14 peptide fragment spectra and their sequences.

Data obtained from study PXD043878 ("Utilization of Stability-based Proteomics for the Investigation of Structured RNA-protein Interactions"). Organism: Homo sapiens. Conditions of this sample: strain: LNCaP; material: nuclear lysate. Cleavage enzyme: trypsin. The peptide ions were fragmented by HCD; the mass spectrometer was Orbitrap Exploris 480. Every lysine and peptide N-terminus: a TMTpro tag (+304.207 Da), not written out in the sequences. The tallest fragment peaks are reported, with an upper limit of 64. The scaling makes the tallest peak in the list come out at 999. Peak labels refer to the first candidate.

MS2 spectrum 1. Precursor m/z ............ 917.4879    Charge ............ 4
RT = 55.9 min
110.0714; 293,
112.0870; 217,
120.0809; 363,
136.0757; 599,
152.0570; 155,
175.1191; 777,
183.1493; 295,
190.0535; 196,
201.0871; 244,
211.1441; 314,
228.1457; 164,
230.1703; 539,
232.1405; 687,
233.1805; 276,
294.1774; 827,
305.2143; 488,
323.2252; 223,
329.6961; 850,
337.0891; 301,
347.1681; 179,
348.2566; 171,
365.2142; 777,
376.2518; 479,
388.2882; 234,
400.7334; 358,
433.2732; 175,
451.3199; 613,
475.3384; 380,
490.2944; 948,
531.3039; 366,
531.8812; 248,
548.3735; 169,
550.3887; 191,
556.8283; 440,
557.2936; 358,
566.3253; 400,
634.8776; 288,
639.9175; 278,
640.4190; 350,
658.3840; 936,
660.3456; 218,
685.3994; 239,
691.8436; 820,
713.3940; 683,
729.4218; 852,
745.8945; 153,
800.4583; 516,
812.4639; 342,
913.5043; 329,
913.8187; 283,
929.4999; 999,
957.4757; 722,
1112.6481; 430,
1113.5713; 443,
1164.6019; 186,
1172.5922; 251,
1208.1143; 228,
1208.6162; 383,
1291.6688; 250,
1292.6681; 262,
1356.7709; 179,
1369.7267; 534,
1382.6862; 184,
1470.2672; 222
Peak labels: immonium R-NH3 at 112.0870, y1 at 175.1191, int PL-CO at 183.1493, int AE at 201.0871, int PL at 211.1441, y2 at 232.1405, intact tag at 305.2143, a1 at 348.2566, b1 at 376.2518, b2 at 433.2732, b3 at 490.2944, y4 at 531.3039, y9^2 at 557.2936, b5 at 658.3840, y5 at 660.3456, y12^2 at 691.8436, b6 at 729.4218, b7 at 800.4583, b8 at 929.4999, y8 at 957.4757, y9 at 1113.5713, y18^2 at 1172.5922, y19^2 at 1208.1143, y19^2 13C at 1208.6162, y22^2 at 1369.7267, y12 at 1382.6862
Candidates:
1) AGGPAAAEPLLAAEKAEEPGDRPAEEWLGR: 99%

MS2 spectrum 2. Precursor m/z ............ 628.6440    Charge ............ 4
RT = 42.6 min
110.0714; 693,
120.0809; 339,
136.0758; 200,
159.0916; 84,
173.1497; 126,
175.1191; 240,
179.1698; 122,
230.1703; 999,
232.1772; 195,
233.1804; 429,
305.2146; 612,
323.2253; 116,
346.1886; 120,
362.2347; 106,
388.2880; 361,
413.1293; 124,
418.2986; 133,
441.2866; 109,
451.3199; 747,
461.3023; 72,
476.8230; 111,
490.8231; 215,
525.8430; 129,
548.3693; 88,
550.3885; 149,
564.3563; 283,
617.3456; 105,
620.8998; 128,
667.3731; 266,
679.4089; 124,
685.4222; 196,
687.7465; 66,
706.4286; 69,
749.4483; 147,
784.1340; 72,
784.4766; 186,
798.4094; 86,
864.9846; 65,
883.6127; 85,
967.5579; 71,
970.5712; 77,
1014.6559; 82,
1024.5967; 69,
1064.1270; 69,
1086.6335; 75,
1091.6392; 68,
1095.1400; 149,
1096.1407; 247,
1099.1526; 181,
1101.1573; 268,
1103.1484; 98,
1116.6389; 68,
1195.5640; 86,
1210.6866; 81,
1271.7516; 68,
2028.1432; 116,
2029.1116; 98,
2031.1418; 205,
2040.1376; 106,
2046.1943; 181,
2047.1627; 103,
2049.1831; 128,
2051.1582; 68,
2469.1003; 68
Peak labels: immonium F at 120.0809, intact tag at 305.2146, b1 at 362.2347, b3^2 at 441.2866, y1 at 451.3199, b4^2 at 490.8231, b5^2 at 564.3563, b6^2 at 620.8998, b7^2 at 685.4222, b10^3 at 687.7465, b8^2 at 749.4483, y2 at 883.6127, y3 at 1014.6559, y5 at 1271.7516
Candidates:
1) GKSVFLEQMKK: 99%

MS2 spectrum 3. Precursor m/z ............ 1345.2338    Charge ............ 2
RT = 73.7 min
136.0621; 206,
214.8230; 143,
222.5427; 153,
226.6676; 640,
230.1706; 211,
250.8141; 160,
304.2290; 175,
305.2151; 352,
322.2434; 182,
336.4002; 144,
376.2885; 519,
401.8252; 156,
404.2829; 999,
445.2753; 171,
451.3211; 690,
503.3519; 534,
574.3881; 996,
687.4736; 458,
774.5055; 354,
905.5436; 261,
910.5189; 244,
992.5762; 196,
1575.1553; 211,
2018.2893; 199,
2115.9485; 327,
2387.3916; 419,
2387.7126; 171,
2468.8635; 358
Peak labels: intact tag at 305.2151, a1 at 376.2885, b1 at 404.2829, y1 at 451.3211, b2 at 503.3519, b3 at 574.3881, b4 at 687.4736, b5 at 774.5055, b6 at 905.5436, y6 at 910.5189, b7 at 992.5762
Candidates:
1) VVALSMSPVDDTFISGSLDK: 90%

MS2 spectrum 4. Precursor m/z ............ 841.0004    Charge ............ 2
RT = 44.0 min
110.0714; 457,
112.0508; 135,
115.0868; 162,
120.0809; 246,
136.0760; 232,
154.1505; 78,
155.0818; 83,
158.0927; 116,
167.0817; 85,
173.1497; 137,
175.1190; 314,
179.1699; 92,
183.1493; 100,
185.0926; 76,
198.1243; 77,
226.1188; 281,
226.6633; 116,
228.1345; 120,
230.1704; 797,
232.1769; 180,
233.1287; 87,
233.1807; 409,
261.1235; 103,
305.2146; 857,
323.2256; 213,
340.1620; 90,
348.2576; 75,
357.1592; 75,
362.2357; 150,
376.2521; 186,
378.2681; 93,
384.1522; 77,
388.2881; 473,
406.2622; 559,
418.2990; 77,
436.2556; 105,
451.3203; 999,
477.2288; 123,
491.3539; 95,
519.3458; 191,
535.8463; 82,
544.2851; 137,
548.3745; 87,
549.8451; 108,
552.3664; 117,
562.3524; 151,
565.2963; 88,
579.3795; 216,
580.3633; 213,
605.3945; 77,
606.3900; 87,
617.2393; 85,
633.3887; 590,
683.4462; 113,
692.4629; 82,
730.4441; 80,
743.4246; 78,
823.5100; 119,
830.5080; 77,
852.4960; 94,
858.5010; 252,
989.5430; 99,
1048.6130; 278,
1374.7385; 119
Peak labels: intact tag at 305.2146, int NPQ at 340.1620, int PQM at 357.1592, a1 at 378.2681, b1 at 406.2622, y1 at 451.3203, a2 at 491.3539, b2 at 519.3458, y2-NH3 at 562.3524, y2 at 579.3795, a3 at 605.3945, b3 at 633.3887, y3 at 692.4629, b4 at 730.4441, y4 at 823.5100, a5 at 830.5080, b5 at 858.5010, b6 at 989.5430, y6 at 1048.6130
Candidates:
1) TLNPQMLQK: 99%

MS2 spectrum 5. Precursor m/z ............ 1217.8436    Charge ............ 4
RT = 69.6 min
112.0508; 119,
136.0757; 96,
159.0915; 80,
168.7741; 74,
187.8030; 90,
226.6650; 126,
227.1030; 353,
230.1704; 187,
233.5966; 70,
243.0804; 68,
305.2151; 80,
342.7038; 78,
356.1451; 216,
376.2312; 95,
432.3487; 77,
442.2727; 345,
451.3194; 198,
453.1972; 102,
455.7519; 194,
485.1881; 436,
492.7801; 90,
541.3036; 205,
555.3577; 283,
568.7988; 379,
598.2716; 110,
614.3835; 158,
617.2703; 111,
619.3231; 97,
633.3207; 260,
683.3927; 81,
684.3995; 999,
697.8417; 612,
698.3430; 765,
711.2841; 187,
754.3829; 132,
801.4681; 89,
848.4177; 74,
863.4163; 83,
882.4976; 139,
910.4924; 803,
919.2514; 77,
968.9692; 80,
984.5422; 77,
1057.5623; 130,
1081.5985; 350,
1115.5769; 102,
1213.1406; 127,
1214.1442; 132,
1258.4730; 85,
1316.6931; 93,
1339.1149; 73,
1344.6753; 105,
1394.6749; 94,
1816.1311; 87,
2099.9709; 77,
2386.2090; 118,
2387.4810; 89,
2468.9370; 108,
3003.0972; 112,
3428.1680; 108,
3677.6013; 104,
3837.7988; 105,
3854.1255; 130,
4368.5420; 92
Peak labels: immonium Y at 136.0757, immonium W at 159.0915, int EP at 227.1030, intact tag at 305.2151, b3^2 at 342.7038, int EPE at 356.1451, b1 at 442.2727, y1 at 451.3194, int EPEP at 453.1972, b5^2 at 455.7519, int EPEE at 485.1881, y5^2 at 492.7801, y6^2 at 541.3036, b2 at 555.3577, b7^2 at 568.7988, int PEEEI at 598.2716, y2 at 614.3835, b8^2 at 633.3207, b3 at 684.3995, b9^2 at 697.8417, b9^2 13C at 698.3430, int PEPEEE at 711.2841, b10^2 at 754.3829, a5 at 882.4976, b5 at 910.4924, y5 at 984.5422, y15^2 at 1057.5623, y6 at 1081.5985, y18^2 at 1213.1406, b9 at 1394.6749
Candidates:
1) HLEPEPEEEIIAEDYDDDPVDYEATRLEGLPPSWYK: 90%

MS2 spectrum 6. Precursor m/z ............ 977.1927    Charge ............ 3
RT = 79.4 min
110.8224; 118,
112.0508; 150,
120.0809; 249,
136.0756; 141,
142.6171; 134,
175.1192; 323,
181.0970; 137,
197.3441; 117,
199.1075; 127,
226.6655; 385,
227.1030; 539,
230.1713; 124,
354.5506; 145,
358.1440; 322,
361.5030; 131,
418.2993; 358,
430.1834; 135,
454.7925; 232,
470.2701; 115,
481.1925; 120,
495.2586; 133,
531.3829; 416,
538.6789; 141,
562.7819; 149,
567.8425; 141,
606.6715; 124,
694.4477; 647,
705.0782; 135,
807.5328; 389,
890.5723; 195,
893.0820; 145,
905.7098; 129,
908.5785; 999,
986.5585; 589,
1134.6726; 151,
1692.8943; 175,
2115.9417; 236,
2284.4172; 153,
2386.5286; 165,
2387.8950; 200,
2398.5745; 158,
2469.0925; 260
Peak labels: immonium F at 120.0809, immonium Y at 136.0756, y1 at 175.1192, int TP-H2O at 181.0970, int TP at 199.1075, int PE at 227.1030, int PEM at 358.1440, b1 at 418.2993, b2 at 531.3829, b3 at 694.4477, b4 at 807.5328, b5-H2O at 890.5723, b5 at 908.5785, y9 at 986.5585, b7 at 1134.6726
Candidates:
1) ILYITPEMAASSSFQPTLNSLVSR: 90%

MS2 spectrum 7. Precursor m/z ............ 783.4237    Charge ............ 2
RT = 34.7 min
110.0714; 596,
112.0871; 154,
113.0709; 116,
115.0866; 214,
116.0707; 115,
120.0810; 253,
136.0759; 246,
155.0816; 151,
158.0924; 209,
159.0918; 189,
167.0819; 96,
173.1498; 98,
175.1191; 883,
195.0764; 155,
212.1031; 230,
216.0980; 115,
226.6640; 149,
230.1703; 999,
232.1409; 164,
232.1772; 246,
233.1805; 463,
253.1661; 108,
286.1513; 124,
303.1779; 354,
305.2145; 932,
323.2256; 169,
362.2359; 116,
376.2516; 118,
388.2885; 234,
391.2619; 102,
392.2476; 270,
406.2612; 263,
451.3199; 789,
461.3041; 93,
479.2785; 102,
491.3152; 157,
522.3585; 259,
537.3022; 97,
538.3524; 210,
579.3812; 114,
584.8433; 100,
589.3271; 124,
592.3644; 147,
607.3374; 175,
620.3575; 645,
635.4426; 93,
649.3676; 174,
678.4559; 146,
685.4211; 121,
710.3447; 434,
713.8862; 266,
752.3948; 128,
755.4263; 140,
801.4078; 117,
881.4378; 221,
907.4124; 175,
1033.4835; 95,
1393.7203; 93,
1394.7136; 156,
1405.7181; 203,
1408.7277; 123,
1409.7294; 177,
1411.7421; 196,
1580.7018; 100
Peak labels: immonium F at 120.0810, intact tag at 305.2145, b1 at 406.2612, y1 at 451.3199, b2 at 537.3022, y2 at 538.3524, y3 at 685.4211, b4 at 752.3948, b5 at 881.4378
Candidates:
1) TMSQEFSK: 90%

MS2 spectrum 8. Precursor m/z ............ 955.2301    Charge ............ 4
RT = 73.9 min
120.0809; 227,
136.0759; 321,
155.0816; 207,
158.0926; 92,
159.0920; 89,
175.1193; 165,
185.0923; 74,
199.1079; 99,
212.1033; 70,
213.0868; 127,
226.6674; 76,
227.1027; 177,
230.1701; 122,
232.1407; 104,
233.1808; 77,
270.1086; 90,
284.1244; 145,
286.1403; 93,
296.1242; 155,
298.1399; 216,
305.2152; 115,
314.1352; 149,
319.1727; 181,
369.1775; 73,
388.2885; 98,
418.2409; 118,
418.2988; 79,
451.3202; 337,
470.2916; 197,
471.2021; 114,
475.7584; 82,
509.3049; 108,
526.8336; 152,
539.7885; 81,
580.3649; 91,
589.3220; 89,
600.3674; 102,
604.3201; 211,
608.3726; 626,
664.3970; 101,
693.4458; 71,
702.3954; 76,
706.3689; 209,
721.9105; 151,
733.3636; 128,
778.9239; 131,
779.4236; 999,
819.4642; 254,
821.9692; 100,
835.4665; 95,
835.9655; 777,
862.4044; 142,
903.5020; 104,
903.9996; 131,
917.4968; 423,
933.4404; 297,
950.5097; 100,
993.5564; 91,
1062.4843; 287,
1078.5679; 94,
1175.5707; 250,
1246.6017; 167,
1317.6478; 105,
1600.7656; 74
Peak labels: immonium F at 120.0809, immonium Y at 136.0759, int GP at 155.0816, y1-NH3 at 158.0926, immonium W at 159.0920, y1 at 175.1193, int PD-CO at 185.0923, int PE-CO at 199.1079, int PD at 213.0868, int PE at 227.1027, y2 at 232.1407, int GPE at 284.1244, int PDT-H2O at 296.1242, int PEA at 298.1399, intact tag at 305.2152, int PDT at 314.1352, y3 at 319.1727, int PEAA at 369.1775, y4 at 418.2409, b3^2 at 470.2916, b4^2 at 526.8336, b5^2 at 600.3674, y5 at 604.3201, b6^2 at 664.3970, b7^2 at 721.9105, y6 at 733.3636, b8^2 at 779.4236, b9^2 at 835.9655, y7 at 862.4044, b10^2 at 917.4968, y8 at 933.4404, y9 at 1062.4843, y10 at 1175.5707, y11 at 1246.6017, y12 at 1317.6478, y15 at 1600.7656
Candidates:
1) KSDLFQDDLYPDTAGPEAALEAEEWVSGR: 99%

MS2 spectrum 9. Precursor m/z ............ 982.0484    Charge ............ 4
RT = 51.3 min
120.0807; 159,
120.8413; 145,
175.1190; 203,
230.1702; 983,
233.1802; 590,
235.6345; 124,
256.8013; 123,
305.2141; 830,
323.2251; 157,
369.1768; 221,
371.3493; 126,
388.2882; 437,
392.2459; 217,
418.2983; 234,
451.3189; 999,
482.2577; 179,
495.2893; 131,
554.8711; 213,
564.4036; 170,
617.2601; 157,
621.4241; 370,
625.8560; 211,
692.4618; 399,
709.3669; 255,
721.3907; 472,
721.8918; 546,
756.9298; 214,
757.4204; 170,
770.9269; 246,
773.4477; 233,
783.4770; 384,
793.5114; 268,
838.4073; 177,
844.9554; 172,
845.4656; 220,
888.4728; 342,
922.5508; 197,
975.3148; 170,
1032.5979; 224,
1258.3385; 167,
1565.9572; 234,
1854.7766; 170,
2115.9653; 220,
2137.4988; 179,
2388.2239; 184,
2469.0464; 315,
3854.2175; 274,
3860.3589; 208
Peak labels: immonium F at 120.0807, intact tag at 305.2141, b1 at 392.2459, y1 at 451.3189, a2 at 495.2893, y2 at 564.4036, y3 at 621.4241, y4 at 692.4618, b3 at 709.3669, b7^2 at 721.3907, b7^2 13C at 721.8918, b8^2 at 770.9269, int PNKE at 773.4477, y9^2 at 783.4770, y5 at 793.5114, b4 at 838.4073, y6 at 922.5508, y15^2 at 1032.5979, y9 at 1565.9572
Candidates:
1) SMWEKGNVFSSPTAAGTPNKETAGLK: 99%

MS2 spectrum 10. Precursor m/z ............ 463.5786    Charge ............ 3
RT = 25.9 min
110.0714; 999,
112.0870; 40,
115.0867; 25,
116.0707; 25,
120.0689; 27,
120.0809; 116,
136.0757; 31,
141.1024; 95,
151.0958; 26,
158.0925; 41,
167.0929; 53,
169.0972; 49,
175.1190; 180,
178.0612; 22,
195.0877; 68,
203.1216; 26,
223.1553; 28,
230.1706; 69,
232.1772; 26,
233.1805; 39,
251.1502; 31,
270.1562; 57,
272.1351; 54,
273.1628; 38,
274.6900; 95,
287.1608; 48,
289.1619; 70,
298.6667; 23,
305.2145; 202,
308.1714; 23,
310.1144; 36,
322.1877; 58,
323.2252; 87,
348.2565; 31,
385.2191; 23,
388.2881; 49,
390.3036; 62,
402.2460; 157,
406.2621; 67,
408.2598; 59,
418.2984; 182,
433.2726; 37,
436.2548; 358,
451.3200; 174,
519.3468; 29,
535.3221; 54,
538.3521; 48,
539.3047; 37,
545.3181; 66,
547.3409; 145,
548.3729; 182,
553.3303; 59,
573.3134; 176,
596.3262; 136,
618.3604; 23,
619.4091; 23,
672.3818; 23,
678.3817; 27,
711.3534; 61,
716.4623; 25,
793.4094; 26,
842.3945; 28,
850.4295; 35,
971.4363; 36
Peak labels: immonium H at 110.0714, immonium R-NH3 at 112.0870, y1-NH3 at 158.0925, int GH-CO at 167.0929, y1 at 175.1190, int GH at 195.0877, int HL-CO at 223.1553, int HL at 251.1502, y4^2 at 270.1562, y2-NH3 at 272.1351, y2 at 289.1619, y5^2 at 298.6667, intact tag at 305.2145, int GHL at 308.1714, int DGH at 310.1144, y3-NH3 at 385.2191, a1 at 390.3036, y3 at 402.2460, b1 at 418.2984, a2 at 519.3468, y4 at 539.3047, b2 at 547.3409, y5 at 596.3262, b3 at 678.3817, y6 at 711.3534, b4 at 793.4094, y7 at 842.3945, b5 at 850.4295, y8 at 971.4363
Candidates:
1) LEMDGHLNR: 99%

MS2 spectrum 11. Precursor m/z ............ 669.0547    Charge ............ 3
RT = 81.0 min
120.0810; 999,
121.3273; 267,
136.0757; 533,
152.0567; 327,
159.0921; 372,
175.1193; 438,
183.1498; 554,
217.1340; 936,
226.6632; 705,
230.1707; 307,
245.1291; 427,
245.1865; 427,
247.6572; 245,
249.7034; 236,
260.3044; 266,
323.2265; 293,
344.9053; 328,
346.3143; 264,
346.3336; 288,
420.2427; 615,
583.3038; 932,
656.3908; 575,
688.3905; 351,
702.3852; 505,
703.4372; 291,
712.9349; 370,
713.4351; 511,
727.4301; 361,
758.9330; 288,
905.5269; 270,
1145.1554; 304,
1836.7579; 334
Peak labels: immonium F at 120.0810, immonium Y at 136.0757, y2 at 245.1865, b1 at 420.2427, b2 at 583.3038, b9^2 at 702.3852, b10^2 at 758.9330
Candidates:
1) DYPPLRM(ox)PIIPFLL: 90%

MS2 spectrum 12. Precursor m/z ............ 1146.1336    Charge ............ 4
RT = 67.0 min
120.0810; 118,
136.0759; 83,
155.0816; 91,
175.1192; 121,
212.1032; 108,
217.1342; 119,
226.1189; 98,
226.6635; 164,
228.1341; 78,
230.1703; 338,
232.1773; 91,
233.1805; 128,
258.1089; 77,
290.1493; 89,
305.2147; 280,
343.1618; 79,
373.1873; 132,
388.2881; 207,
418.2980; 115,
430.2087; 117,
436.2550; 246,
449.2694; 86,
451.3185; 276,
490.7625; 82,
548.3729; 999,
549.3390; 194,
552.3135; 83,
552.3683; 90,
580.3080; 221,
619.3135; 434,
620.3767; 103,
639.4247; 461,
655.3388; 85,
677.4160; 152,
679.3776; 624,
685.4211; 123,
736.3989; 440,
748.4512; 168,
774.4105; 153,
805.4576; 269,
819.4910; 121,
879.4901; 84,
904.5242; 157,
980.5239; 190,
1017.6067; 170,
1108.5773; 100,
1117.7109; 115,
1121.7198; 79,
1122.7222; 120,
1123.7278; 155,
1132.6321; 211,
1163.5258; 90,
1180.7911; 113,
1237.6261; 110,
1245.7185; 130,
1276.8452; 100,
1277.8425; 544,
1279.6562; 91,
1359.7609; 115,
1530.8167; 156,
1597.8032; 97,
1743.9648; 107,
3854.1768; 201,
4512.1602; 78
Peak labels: immonium F at 120.0810, int AAF at 290.1493, intact tag at 305.2147, int PFQ at 373.1873, int GPFQ at 430.2087, b2 at 449.2694, y1 at 451.3185, a3 at 552.3135, y2 at 552.3683, b3 at 580.3080, y6^2 at 639.4247, b4 at 679.3776, b5 at 736.3989, b7 at 980.5239, b8 at 1108.5773, y5 at 1180.7911, b9 at 1237.6261, y6 at 1277.8425, b13 at 1597.8032
Candidates:
1) GSMVGPFQEAAFALPVSGM(ox)DKPVFTDPPVKTK: 90%

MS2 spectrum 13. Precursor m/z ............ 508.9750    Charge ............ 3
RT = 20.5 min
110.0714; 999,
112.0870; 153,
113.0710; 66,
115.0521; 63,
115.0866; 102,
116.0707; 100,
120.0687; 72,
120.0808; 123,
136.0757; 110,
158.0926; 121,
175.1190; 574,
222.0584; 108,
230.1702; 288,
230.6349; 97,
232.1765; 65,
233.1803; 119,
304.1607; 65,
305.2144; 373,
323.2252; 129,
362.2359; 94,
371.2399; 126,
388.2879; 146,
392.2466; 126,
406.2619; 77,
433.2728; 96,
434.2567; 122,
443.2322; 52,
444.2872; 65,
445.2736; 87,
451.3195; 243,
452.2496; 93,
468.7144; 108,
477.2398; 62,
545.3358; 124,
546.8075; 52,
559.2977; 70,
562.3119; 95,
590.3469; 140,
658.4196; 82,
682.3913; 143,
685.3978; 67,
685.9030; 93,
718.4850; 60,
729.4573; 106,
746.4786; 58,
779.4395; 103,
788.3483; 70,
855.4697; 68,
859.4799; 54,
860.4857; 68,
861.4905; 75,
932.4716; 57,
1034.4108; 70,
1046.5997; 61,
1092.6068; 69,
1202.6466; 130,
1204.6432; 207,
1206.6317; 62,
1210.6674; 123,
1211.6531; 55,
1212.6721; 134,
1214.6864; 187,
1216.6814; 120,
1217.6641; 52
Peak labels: immonium R-NH3 at 112.0870, intact tag at 305.2144, y1 at 451.3195, b2-NH3 at 545.3358, b3-NH3 at 658.4196, y3 at 682.3913, a4 at 718.4850, b4-NH3 at 729.4573, b4 at 746.4786, y4 at 779.4395, y7-H2O at 1046.5997
Candidates:
1) RTIAPCQK: 90%

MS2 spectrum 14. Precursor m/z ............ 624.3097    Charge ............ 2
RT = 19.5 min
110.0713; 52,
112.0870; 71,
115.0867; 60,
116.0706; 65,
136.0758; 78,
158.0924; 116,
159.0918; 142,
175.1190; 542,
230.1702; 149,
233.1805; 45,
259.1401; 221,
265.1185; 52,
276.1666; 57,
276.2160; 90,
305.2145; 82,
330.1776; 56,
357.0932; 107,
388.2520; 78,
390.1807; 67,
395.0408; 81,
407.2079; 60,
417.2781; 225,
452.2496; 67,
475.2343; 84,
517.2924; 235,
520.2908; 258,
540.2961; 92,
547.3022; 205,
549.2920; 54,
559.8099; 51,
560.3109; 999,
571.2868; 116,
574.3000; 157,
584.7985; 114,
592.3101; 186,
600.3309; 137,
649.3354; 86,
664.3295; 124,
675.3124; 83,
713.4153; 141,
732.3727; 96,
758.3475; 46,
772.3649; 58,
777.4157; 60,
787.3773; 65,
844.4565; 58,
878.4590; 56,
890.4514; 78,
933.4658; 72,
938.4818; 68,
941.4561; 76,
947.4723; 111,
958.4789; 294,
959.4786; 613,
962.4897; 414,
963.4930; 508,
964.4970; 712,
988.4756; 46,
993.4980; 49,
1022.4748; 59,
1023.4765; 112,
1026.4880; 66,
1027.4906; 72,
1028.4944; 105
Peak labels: immonium R-NH3 at 112.0870, y1-NH3 at 158.0924, y1 at 175.1190, y2-NH3 at 259.1401, y2 at 276.1666, intact tag at 305.2145, y3-NH3 at 390.1807, y3 at 407.2079, b1 at 452.2496, y4 at 520.2908, a2 at 571.2868, precursor-CH4SO^2 at 592.3101, y5 at 649.3354, b3-CH4SO at 664.3295, y6-CH4SO at 732.3727, b4-CH4SO at 777.4157
Candidates:
1) M(ox)M(ox)EIMTR: 99%